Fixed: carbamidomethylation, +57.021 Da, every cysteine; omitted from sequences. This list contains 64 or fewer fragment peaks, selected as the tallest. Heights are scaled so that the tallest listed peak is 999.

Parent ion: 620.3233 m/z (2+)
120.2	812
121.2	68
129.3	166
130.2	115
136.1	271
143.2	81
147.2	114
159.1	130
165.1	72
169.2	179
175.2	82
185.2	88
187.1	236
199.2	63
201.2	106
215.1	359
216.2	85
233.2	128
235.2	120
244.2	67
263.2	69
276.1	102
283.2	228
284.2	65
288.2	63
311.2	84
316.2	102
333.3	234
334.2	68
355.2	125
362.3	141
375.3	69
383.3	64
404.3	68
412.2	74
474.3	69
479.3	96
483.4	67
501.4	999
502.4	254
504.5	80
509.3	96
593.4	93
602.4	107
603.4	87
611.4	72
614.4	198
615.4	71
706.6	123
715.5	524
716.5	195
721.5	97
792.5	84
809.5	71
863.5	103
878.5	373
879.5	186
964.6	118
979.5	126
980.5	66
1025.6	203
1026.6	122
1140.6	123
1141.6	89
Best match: VDFYTLPAWK
Est. probability: 0.99
Mods: none
Molecular formula: C62H86N12O15
Theoretical neutral mass: 1238.6336 Da
Mass error: -1.2 ppm
Share of listed intensity explained: 64%
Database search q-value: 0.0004
Precursor neutral mass: 1238.632 Da
Order taken from the database: none
Assigned peaks: 501.4 = y4+, 120.2 = immonium F, 715.5 = y6+, 878.5 = y7+, 215.1 = b2+, 136.1 = immonium Y, 502.4 = y4+ M+1, 187.1 = a2+, 333.3 = y2+, 1025.6 = y8+, 614.4 = y5+, 716.5 = y6+ M+1, 879.5 = y7+ M+1, 129.3 = y1-H2O+, 362.3 = b3+, 159.1 = immonium W, 1140.6 = y9+, 1026.6 = y8+ M+1, 147.2 = y1+, 316.2 = y2-NH3+, 721.5 = b6-H2O+, 1141.6 = y9+ M+1, 504.5 = y8-H2O++, 611.4 = precursor-H2O++, 615.4 = y5+ M+1, 404.3 = y3+, 483.4 = y4-H2O+

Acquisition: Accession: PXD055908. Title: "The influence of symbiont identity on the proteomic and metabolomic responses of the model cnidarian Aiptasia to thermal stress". Species: Exaiptasia diaphana. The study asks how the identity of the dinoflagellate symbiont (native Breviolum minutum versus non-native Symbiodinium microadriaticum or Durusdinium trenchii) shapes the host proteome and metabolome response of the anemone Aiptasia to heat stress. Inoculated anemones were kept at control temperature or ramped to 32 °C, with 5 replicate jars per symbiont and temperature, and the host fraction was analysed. The sample: material: host tissue fraction (symbionts removed). The protein sample was treated with trypsin for digestion. Data were collected with HCD fragmentation on Orbitrap Fusion Lumos. Expect fragment mass errors of up to 0.5 m/z.